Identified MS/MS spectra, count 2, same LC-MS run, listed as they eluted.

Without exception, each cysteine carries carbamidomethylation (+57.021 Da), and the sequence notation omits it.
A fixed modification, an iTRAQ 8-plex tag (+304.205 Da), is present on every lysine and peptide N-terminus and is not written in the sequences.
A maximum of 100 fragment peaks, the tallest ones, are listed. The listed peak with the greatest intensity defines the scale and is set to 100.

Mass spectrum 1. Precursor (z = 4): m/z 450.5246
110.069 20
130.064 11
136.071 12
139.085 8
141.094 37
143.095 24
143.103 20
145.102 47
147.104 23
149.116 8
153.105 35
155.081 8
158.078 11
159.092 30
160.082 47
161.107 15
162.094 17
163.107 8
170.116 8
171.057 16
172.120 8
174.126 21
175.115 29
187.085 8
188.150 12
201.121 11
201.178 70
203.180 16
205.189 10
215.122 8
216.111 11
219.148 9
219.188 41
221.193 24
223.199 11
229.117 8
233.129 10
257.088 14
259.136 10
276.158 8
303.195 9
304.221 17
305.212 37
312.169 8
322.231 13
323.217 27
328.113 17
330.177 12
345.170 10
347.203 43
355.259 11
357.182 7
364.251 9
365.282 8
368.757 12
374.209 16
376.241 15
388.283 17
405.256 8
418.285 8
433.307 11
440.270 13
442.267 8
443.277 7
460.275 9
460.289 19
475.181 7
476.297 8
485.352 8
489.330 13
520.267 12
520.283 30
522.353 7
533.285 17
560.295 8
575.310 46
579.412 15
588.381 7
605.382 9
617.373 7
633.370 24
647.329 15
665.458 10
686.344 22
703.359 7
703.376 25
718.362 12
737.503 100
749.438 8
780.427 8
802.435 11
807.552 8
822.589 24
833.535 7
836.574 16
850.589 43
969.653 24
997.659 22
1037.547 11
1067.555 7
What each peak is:
* 175.115 = y1 +R
* 347.203 = y3 +AT
* 460.289 = y4 +L
* 575.310 = y5 +D
* 703.376 = y6 +Q
* 802.435 = y7 +V
* 737.503 = b1 +K
* 850.589 = b2 +L
* 997.659 = b3 +F
* 259.136 = y2-NH3
* 330.177 = y3-NH3
* 442.267 = y4-H2O
* 686.344 = y6-NH3
* 822.589 = a2
* 969.653 = a3
* 305.212 = intact tag
Proposed peptides: {"KLFVQDLATR": 0.99}
Modified residues: only the fixed ones | Organism: Mus musculus

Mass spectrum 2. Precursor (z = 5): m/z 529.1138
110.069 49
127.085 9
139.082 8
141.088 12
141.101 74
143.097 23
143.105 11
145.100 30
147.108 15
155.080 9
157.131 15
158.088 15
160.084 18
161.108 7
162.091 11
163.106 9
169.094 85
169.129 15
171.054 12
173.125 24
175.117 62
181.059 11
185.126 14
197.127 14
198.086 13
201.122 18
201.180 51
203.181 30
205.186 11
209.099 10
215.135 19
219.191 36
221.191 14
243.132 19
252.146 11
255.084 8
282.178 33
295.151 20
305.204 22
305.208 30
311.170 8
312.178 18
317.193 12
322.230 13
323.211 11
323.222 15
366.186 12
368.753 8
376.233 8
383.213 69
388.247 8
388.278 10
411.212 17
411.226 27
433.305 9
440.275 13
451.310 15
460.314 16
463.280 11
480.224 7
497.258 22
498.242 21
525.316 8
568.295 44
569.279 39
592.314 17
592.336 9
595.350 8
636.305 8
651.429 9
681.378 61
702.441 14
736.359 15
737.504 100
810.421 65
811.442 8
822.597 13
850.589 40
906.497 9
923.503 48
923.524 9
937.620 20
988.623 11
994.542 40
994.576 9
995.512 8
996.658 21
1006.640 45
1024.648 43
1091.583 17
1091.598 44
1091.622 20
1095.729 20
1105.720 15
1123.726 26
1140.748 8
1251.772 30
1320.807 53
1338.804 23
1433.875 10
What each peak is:
* 175.117 = y1 +R
* 312.178 = y2 +H
* 383.213 = y3 +A
* 497.258 = y4 +N
* 568.295 = y5 +A
* 681.378 = y6 +I
* 810.421 = y7 +E
* 923.503 = y8 +L
* 994.542 = y9 +A
* 1091.598 = y10 +P
* 737.504 = b1 +K
* 850.589 = b2 +I
* 937.620 = b3 +S
* 1024.648 = b4 +S
* 1123.726 = b5 +V
* 1251.772 = b6 +Q
* 1338.804 = b7 +S
* 295.151 = y2-NH3
* 366.186 = y3-NH3
* 480.224 = y4-NH3
* 906.497 = y8-NH3
* 460.314 = b3-H2O^2
* 1006.640 = b4-H2O
* 1105.720 = b5-H2O
* 1320.807 = b7-H2O
* 1433.875 = b8-H2O
* 822.597 = a2
* 996.658 = a4
* 1095.729 = a5
* 197.127 = int(VP)
* 201.122 = int(IS)
* 243.132 = int(LE)
* 282.178 = int(PAL)
* 411.226 = int(PALE)
* 110.069 = H immonium
Proposed peptides: {"KISSVQSIVPALEIANAHR": 0.99}
Modified residues: only the fixed ones | Organism: Mus musculus

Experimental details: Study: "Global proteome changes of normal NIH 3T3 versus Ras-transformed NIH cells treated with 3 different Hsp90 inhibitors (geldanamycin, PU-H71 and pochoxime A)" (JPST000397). The specimen is from Mus musculus. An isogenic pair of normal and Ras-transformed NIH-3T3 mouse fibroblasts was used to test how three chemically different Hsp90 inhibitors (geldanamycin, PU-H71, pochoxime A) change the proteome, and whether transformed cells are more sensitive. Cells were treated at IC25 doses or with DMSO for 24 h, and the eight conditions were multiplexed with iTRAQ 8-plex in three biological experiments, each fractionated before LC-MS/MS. Cell pellets after 24 h inhibitor or DMSO treatment; tryptic digestion, iTRAQ 8-plex labelling, peptide fractionation, LC-MS/MS on TripleTOF 5600, quantification with ProteinPilot. Enzyme used for proteolysis: trypsin. Measurements were performed with TripleTOF 5600 as the instrument.